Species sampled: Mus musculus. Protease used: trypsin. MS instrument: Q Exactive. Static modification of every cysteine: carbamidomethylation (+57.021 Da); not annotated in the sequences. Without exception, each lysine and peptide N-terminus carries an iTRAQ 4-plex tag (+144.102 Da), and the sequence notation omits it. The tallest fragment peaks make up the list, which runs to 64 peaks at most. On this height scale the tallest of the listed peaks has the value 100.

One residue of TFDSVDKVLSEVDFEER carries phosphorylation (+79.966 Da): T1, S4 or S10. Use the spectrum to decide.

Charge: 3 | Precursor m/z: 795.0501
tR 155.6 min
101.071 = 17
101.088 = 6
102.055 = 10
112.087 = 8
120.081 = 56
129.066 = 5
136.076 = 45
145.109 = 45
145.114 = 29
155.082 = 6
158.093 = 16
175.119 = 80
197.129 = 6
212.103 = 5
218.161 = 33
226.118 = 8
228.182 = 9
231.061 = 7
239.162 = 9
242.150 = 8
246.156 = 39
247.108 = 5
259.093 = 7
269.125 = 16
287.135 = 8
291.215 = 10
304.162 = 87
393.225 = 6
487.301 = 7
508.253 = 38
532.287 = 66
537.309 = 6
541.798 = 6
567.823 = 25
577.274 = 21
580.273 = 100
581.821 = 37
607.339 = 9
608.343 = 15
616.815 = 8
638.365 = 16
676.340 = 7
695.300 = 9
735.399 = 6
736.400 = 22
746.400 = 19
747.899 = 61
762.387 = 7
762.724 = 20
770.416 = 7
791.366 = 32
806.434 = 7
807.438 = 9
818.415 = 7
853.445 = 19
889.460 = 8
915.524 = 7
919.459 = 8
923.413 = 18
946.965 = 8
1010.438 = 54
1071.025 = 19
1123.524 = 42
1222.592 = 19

Site: S4. Peptide: TFDS[+79.9663]VDKVLSEVDFEER. Supporting ion data: b1 at 246.156, b2 at 393.225 and b3 at 508.253. Fit: S4, not T1. S4 fits y11^2 at 747.899, y8 at 1010.438 and y9 at 1123.524; the alternative, S10, fails to.

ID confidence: 99%
Peak assignments: 102.06 is immonium E | 112.09 is immonium R-17 | 120.08 is immonium F | 145.11 is whole tag | 158.09 is y1-17 | 175.12 is y1 | 218.16 is a1 | 246.16 is b1 | 259.09 is int EE | 287.14 is y2-17 | 304.16 is y2 | 393.23 is b2 | 487.30 is int VDK | 508.25 is b3 | 532.29 is b7-98^2 | 577.27 is b4-98 | 580.27 is y4 | 581.82 is b8-98^2 | 638.37 is b9-98^2 | 676.34 is b5-98 | 695.30 is y5 | 746.40 is b11-98^2 | 747.90 is y11^2 | 762.39 is parent-98^3 | 791.37 is b6-98 | 853.45 is b13-98^2 | 889.46 is y14-98^2 | 923.41 is y7 | 946.97 is y15-98^2 | 1010.44 is y8 | 1123.52 is y9 | 1222.59 is y10